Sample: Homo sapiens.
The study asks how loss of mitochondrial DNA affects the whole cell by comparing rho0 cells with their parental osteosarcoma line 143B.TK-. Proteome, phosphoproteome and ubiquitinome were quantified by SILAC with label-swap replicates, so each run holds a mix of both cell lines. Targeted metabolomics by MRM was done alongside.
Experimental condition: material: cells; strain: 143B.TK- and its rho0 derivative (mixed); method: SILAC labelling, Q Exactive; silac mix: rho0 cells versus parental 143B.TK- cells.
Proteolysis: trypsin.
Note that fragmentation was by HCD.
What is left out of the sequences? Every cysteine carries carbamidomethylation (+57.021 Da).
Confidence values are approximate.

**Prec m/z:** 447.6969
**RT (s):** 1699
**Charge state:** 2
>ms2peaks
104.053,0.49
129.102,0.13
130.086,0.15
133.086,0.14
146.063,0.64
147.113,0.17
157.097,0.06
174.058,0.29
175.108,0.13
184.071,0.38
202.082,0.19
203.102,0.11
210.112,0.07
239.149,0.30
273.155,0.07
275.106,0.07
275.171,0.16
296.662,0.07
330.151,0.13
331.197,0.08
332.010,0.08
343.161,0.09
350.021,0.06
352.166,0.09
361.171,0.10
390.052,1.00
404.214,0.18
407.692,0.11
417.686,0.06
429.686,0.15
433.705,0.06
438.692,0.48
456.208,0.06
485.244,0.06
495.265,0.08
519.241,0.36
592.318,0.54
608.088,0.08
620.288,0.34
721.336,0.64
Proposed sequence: (ac)-MTTDEGAK
Confidence: 99%
Mods: acetylation on the N-terminus
Formula: C35H59N9O16S
Calculated monoisotopic mass: 893.3800 Da
Matched intensity: 54%
Bond coverage: 6 of 7
Protein match: Peptidyl-prolyl cis-trans isomerase FKBP5 (FKBP5, Q13451)
Position in protein: 1-8
Measured neutral mass: 893.379 Da
Peak labels:
  147.113 y(1) +K
  275.171 y(3) +GA
  404.214 y(4) +E
  519.241 y(5) +D
  620.288 y(6) +T
  721.336 y(7) +T
  361.171 y(7)^2+
  174.058 b(1) +(ac)-M
  275.106 b(2) +T
  129.102 y(1)-18
  130.086 y(1)-17
  352.166 y(7)-18^2+
  146.063 a(1)
  438.692 precursor-18^2+
  175.108 TT-28 internal
  203.102 TT internal
  104.053 Imm-M